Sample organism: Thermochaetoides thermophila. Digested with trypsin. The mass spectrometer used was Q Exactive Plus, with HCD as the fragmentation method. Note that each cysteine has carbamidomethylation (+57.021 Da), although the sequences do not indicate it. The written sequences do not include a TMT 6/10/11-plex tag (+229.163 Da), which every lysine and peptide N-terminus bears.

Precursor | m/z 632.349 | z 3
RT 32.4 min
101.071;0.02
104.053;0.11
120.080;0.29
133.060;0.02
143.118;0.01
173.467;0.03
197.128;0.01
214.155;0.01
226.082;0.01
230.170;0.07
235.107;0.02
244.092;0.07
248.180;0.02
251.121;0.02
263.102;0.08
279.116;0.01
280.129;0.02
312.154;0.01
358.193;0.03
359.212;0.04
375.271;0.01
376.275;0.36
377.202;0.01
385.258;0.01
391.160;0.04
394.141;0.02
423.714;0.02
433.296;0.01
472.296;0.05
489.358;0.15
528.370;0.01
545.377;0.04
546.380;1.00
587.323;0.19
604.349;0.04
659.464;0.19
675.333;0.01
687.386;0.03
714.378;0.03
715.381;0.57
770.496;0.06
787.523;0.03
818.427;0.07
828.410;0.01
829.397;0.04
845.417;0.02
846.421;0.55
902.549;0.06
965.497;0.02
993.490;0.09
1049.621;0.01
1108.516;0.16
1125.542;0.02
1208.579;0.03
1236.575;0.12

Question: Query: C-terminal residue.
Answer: Residue: lysine (K).

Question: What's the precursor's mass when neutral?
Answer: 1894.025 Da, the result of (m/z minus 1.00728) times 3.

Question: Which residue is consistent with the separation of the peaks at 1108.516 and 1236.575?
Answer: The gap amounts to 128.059; the matching residue is glutamine (Q) at residue mass 128.059.

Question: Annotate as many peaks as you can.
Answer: y(1)+ 376.275, y(2)+ 489.358, y(3)+ 546.380, y(4)+ 659.464, y(5)+ 787.523, y(6)+ 902.549, y(7)+ 1049.621, b(1)+ 359.212, b(2)+ 472.296, b(3)+ 587.323, b(4)+ 715.381, b(5)+ 846.421, b(6)+ 993.490, b(7)+ 1108.516, b(8)+ 1236.575, y(3)-H2O+ 528.370, y(5)-NH3+ 770.496, b(5)-H2O+ 828.410, b(5)-NH3+ 829.397, a(4)+ 687.386, a(5)+ 818.427, a(6)+ 965.497, a(8)+ 1208.579, int. FN[Deamidated]-CO 235.107, int. DQ 244.092, int. MF-CO 251.121, int. FN[Deamidated] 263.102, int. MF 279.116, int. FN[Deamidated]Q 391.160, int. MFN[Deamidated] 394.141, Imm-Q 101.071, Imm-M 104.053, Imm-F 120.080, cleaved tag 230.170

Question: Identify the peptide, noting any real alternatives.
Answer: EIDQMFN[Deamidated]QIGIK
Match confidence: 99%

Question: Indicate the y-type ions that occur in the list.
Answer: y1, y2, y3, y4, y5, y6 and y7.

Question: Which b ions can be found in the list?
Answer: b1, b2, b3, b4, b5, b6, b7 and b8.

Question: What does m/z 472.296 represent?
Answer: You are looking at b(2)+ at m/z 472.296, which corresponds to the first 2 residues (EI), charge 1+.